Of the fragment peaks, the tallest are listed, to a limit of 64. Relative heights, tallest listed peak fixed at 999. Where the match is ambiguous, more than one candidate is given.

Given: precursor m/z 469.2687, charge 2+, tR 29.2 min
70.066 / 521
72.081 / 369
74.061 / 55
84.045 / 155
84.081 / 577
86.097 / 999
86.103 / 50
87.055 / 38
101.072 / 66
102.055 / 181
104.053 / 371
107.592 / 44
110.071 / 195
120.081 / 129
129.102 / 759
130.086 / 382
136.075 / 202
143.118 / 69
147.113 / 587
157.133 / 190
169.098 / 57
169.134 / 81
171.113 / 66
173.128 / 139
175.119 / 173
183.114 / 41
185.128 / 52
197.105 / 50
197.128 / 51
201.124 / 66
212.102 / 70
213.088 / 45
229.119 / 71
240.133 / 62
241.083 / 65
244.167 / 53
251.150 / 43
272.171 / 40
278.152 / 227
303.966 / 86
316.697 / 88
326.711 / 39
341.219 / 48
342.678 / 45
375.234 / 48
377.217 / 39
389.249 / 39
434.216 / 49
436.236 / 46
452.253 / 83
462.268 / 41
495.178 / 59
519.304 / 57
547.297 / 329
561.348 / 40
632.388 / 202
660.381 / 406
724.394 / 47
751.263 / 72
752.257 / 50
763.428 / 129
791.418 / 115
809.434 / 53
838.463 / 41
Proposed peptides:
1. GRYGLLMK, 99%
Formula: C42H72N12O10S | Calculated monoisotopic mass: 936.5215 Da | Error: +1.4 ppm | Backbone bonds with an ion: 6 of 7 | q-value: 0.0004
What each peak is:
70.066 / 521 ?
72.081 / 369 ?
74.061 / 55 ?
84.045 / 155 ?
84.081 / 577 immonium K-NH3
86.097 / 999 immonium L/I
86.103 / 50 ?
87.055 / 38 ?
101.072 / 66 ?
102.055 / 181 ?
104.053 / 371 immonium M
107.592 / 44 ?
110.071 / 195 ?
120.081 / 129 ?
129.102 / 759 y1-H2O
130.086 / 382 y1-NH3
136.075 / 202 immonium Y
143.118 / 69 ?
147.113 / 587 y1
157.133 / 190 ?
169.098 / 57 ?
169.134 / 81 ?
171.113 / 66 ?
173.128 / 139 ?
175.119 / 173 ?
183.114 / 41 ?
185.128 / 52 ?
197.105 / 50 b2-NH3
197.128 / 51 ?
201.124 / 66 ?
212.102 / 70 ?
213.088 / 45 ?
229.119 / 71 ?
240.133 / 62 ?
241.083 / 65 ?
244.167 / 53 ?
251.150 / 43 ?
272.171 / 40 ?
278.152 / 227 y2
303.966 / 86 ?
316.697 / 88 ?
326.711 / 39 ?
341.219 / 48 ?
342.678 / 45 ?
375.234 / 48 ?
377.217 / 39 ?
389.249 / 39 ?
434.216 / 49 b4
436.236 / 46 ?
452.253 / 83 ?
462.268 / 41 ?
495.178 / 59 ?
519.304 / 57 a5
547.297 / 329 b5
561.348 / 40 y5
632.388 / 202 a6
660.381 / 406 b6
724.394 / 47 y6
751.263 / 72 ?
752.257 / 50 ?
763.428 / 129 a7
791.418 / 115 b7
809.434 / 53 ?
838.463 / 41 ?

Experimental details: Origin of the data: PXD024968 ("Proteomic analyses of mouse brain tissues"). Biological source: Mus musculus. The study examines brain proteome changes in a creatine transporter (Slc6a8) knockout mouse model of creatine transporter deficiency and the effect of intranasal dodecyl creatine ester treatment. Label-free proteomics was done on cortex, hippocampus, cerebellum, brain stem and muscle from wild-type, vehicle-treated knockout and treated knockout mice (8 per group). This run set holds vehicle-treated knockout and wild-type mice. The enzyme used for digestion was trypsin. The measurements used Q Exactive HF as the mass spectrometer and HCD for fragmentation.